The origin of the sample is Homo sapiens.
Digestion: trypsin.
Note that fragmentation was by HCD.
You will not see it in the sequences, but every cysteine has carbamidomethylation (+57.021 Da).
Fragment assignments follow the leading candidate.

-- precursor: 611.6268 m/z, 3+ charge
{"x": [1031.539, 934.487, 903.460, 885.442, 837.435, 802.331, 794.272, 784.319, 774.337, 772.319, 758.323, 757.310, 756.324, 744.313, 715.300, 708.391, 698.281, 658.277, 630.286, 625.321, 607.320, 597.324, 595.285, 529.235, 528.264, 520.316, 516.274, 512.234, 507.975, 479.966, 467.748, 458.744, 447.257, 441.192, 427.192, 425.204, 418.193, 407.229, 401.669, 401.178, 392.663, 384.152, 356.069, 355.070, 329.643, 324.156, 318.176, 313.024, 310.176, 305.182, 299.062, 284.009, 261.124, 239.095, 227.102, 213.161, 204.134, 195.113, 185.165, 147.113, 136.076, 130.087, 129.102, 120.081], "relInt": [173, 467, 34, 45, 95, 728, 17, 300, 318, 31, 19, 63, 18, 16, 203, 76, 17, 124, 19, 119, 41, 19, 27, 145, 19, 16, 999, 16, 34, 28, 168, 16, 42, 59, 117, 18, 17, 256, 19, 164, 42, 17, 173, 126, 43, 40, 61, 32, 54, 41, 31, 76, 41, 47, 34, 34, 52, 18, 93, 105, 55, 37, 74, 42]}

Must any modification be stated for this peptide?
The answer is no.

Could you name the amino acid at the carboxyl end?
It is lysine (K).

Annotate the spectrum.
147.113 is y1, 310.176 is y2, 407.229 is y3, 520.316 is y4, 708.391 is y6, 837.435 is y7, 934.487 is y8, 467.748 is y8^2, 1031.539 is y9, 516.274 is y9^2, 401.178 is b3, 529.235 is b4, 658.277 is b5, 329.643 is b5^2, 715.300 is b6, 802.331 is b7, 401.669 is b7^2, 129.102 is y1-H2O, 130.087 is y1-NH3, 458.744 is y8-H2O^2, 384.152 is b3-NH3, 784.319 is b7-H2O, 392.663 is b7-H2O^2, 441.192 is b8-H2O^2, 630.286 is a5, 774.337 is a7, 195.113 is PP internal, 227.102 is PE internal, 261.124 is PY internal, 324.156 is PPE internal, 425.204 is PPET internal, 512.234 is PPETS internal, 528.264 is PETSL internal, 625.321 is PPETSL internal, 136.076 is imm Y

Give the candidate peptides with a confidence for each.
REDQEGSPPETSLPYK
Assignment confidence: almost certain, 99%

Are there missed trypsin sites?
Yes, 1: after R1.